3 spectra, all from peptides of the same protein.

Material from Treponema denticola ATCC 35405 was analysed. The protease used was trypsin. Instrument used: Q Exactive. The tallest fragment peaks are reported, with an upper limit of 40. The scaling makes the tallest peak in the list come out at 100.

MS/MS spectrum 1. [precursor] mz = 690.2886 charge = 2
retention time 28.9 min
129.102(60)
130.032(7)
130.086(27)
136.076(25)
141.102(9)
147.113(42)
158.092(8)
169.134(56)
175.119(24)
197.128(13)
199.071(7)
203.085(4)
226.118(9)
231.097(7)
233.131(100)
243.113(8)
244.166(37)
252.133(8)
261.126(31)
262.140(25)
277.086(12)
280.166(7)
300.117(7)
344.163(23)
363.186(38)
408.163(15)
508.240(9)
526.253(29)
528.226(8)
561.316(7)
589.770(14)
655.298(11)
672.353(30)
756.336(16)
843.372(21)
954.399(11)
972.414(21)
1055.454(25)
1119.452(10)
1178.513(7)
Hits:
1) M(ox)LM(ox)ESTEYTDK	99%
Fragment matches:
m/z 129.102: y1-H2O
m/z 130.086: y1-NH3
m/z 136.076: imm(Y)
m/z 147.113: y1
m/z 197.128: b2-CH4SO
m/z 231.097: internal TE
m/z 233.131: a2
m/z 243.113: b2-H2O
m/z 261.126: b2
m/z 262.140: y2
m/z 277.086: internal M(ox)E
m/z 344.163: b3-CH4SO
m/z 363.186: y3
m/z 408.163: b3
m/z 508.240: y4-H2O
m/z 526.253: y4
m/z 655.298: y5
m/z 756.336: y6
m/z 843.372: y7
m/z 954.399: y8-H2O
m/z 972.414: y8
m/z 1055.454: y9-CH4SO
m/z 1119.452: y9

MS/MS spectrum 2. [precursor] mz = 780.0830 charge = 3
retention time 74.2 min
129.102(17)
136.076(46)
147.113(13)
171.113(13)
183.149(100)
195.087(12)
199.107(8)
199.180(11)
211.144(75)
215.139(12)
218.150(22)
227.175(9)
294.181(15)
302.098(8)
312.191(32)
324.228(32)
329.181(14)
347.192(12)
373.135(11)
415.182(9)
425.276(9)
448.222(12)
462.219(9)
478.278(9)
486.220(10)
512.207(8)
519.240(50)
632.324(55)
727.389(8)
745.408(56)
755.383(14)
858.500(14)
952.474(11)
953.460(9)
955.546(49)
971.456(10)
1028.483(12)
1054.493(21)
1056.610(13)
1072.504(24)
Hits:
1) LGYNIGHSETPITPIIIGDEAK	99%
Fragment matches:
m/z 129.102: y1-H2O
m/z 136.076: imm(Y)
m/z 147.113: y1
m/z 171.113: b2
m/z 183.149: internal PI-CO
m/z 195.087: internal GH
m/z 199.107: internal TP
m/z 199.180: internal II-CO
m/z 211.144: internal PI
m/z 215.139: internal IT
m/z 218.150: y2
m/z 227.175: internal II
m/z 294.181: internal TPI-H2O
m/z 302.098: internal GDE
m/z 312.191: internal TPI
m/z 324.228: internal PII
m/z 329.181: y3-H2O
m/z 347.192: y3
m/z 373.135: internal GDEA
m/z 415.182: internal SETP
m/z 425.276: internal ITPI
m/z 448.222: b4
m/z 462.219: y4
m/z 478.278: y9 2+
m/z 519.240: y5
m/z 632.324: y6
m/z 727.389: a7
m/z 745.408: y7
m/z 755.383: b7
m/z 858.500: y8
m/z 955.546: y9
m/z 971.456: b9
m/z 1054.493: b10-H2O
m/z 1072.504: b10

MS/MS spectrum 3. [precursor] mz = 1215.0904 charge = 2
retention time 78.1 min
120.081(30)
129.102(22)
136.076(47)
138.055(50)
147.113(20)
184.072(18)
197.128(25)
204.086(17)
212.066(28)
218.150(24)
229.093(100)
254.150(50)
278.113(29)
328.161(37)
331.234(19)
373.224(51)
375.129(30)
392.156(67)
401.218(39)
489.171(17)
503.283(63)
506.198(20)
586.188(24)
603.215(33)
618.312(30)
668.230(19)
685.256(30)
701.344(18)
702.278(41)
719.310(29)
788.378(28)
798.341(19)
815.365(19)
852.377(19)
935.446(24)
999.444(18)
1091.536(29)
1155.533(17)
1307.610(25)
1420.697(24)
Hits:
1) NNYNNVLIITDGVFSM(ox)DGDIAK	99%
Fragment matches:
m/z 120.081: imm(F)
m/z 129.102: y1-H2O
m/z 136.076: imm(Y)
m/z 147.113: y1
m/z 212.066: b2-NH3
m/z 218.150: y2
m/z 229.093: b2
m/z 278.113: internal NY
m/z 328.161: internal NNV
m/z 331.234: y3
m/z 375.129: b3-NH3
m/z 392.156: b3
m/z 489.171: b4-NH3
m/z 503.283: y5
m/z 506.198: b4
m/z 603.215: b5-NH3
m/z 618.312: y6
m/z 701.344: y7-CH4SO
m/z 702.278: b6-NH3
m/z 719.310: b6
m/z 788.378: y8-CH4SO
m/z 815.365: b7-NH3
m/z 852.377: y8
m/z 935.446: y9-CH4SO
m/z 999.444: y9
m/z 1091.536: y11-CH4SO
m/z 1155.533: y11
m/z 1307.610: y13-CH4SO
m/z 1420.697: y14-CH4SO

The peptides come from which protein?
8-amino-7-oxononanoate synthase (TDE_2194, Q73KM3).

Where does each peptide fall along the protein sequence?
NNYNNVLIITDGVFSMDGDIAK (170-191), MLMESTEYTDK (289-299), LGYNIGHSETPITPIIIGDEAK (314-335).

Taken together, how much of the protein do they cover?
A total of 55 of 395 residues (14%).